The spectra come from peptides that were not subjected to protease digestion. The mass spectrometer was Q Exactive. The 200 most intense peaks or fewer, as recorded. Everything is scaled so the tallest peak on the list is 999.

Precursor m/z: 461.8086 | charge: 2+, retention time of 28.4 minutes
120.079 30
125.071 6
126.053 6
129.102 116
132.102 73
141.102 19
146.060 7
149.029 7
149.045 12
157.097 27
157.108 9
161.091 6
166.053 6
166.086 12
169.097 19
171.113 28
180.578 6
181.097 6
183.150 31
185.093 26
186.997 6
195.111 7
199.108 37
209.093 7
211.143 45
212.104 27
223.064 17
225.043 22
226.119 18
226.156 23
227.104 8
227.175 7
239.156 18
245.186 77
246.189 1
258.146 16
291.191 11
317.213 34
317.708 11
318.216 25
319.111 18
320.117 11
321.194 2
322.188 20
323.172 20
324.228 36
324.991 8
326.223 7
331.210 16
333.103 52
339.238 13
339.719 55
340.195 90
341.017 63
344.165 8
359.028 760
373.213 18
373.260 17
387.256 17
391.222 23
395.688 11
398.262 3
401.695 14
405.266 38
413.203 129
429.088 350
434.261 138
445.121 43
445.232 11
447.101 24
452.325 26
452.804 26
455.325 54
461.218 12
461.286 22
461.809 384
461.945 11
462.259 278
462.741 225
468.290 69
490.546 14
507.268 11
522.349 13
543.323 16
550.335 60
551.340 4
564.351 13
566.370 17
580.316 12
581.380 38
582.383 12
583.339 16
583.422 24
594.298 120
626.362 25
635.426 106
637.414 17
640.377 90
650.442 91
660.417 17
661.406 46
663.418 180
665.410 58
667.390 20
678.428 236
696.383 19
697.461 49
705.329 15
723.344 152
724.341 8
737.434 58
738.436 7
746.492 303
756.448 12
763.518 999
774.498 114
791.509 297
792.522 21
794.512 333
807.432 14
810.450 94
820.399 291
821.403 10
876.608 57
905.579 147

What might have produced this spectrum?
{"KPNKPLIL": 0.99}

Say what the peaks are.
{"132.102": "y1+", "226.156": "b2+", "227.175": "y2-H2O+", "245.186": "y2+", "246.189": "y2+ isotope", "322.188": "b3-H2O+", "323.172": "b3-NH3+", "324.228": "int. PLI", "331.210": "b6-NH3++", "339.238": "int. KPL", "339.719": "b6++", "340.195": "b3+", "387.256": "b7-H2O++", "452.325": "int. KPLI", "452.804": "prec-H2O++", "455.325": "y4+", "461.809": "prec++", "468.290": "b4+", "550.335": "int. PNKPL", "551.340": "int. PNKPL isotope", "583.422": "y5+", "660.417": "b6-H2O+", "661.406": "b6-NH3+", "663.418": "int. PNKPLI", "678.428": "b6+", "697.461": "y6+", "763.518": "a7+", "774.498": "b7-NH3+", "791.509": "b7+", "794.512": "y7+"}